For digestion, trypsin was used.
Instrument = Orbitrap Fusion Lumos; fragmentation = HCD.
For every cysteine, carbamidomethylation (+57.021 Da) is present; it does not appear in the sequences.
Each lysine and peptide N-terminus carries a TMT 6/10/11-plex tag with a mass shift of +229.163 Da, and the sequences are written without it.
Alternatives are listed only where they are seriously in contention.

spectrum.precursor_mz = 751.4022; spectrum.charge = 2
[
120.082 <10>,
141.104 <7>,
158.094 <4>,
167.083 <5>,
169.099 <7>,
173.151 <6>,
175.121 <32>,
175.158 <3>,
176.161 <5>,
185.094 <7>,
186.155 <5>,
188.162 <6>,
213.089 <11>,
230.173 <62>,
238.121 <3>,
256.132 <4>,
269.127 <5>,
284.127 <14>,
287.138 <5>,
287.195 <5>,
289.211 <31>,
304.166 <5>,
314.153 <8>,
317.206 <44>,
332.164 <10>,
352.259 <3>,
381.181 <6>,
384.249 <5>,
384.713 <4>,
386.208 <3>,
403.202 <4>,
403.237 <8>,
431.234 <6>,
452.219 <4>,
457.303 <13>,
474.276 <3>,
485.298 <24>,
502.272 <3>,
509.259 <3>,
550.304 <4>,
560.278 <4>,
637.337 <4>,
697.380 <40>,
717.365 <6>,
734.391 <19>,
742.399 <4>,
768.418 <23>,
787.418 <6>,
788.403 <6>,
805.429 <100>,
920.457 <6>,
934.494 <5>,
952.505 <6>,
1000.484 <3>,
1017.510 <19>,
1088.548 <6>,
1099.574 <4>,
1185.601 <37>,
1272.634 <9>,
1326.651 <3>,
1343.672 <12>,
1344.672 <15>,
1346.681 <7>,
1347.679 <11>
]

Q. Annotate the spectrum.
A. y_1 at 175.121, y_2 at 304.166, y_3 at 403.237, y_4 at 550.304, y_5 at 637.337, y_6 at 734.391, y_7 at 805.429, y_8 at 920.457, y_9 at 1017.510, y_9(2+) at 509.259, y_10 at 1088.548, y_11 at 1185.601, b_1 at 317.206, b_3 at 485.298, b_5 at 697.380, b_6 at 768.418, b_8 at 952.505, b_9 at 1099.574, y_1-NH3 at 158.094, y_2-NH3 at 287.138, y_3-NH3 at 386.208, y_6-NH3 at 717.365, y_7-H2O at 787.418, y_7-NH3 at 788.403, y_8-NH3(2+) at 452.219, y_9-NH3 at 1000.484, b_8-H2O at 934.494, a_1 at 289.211, a_3 at 457.303, precursor-H2O(2+) at 742.399, internal PA-CO at 141.104, internal PS-H2O at 167.083, internal PA at 169.099, internal PS at 185.094, internal PD at 213.089, internal APS-H2O at 238.121, internal APS at 256.132, internal APD at 284.127, internal PSF-H2O at 314.153, internal PSF at 332.164, internal PAPD at 381.181, internal APSF at 403.202, internal PSFV at 431.234, internal PSFVE at 560.278, F immonium at 120.082, cleaved tag at 230.173

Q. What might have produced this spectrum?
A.
#1 SPAPDAPSFVER	high

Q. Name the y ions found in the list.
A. y1, y2, y3, y4, y5, y6, y7, y8, y9, y10 and y11.

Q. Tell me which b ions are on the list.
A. b1, b3, b5, b6, b8 and b9.